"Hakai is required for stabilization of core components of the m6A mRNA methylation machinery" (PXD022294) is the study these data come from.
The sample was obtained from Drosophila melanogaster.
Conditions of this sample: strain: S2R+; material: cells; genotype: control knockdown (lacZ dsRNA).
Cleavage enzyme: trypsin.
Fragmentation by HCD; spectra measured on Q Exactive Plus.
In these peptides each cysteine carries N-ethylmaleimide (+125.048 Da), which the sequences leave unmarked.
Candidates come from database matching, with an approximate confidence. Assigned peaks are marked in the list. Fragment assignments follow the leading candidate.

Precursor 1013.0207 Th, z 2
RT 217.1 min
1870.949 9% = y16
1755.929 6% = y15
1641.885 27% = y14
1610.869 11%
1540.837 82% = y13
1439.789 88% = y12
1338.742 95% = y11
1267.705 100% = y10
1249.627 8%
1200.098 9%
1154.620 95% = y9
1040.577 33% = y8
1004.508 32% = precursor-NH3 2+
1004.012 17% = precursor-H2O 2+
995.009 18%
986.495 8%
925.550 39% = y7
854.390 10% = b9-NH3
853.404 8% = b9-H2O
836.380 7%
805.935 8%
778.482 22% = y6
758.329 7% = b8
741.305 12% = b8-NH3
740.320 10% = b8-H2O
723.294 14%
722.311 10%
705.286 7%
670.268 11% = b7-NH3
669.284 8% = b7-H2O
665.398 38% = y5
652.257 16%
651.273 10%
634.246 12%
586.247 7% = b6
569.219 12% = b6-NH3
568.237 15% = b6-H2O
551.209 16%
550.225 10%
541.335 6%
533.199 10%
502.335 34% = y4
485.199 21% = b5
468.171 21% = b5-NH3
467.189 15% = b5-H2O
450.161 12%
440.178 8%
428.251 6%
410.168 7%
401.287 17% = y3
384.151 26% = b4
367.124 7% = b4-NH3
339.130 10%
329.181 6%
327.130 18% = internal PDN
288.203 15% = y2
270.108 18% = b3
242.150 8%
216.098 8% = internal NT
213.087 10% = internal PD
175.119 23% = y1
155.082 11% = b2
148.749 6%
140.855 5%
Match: GPDNTTTALNDFLYTLLR
Confidence: high
PTMs: none; Elemental formula: C90H141N23O30; Precursor mass error: +2.7 ppm; Cleavages seen: 16 of 17; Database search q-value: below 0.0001; Stretches of unproven order: G1-P2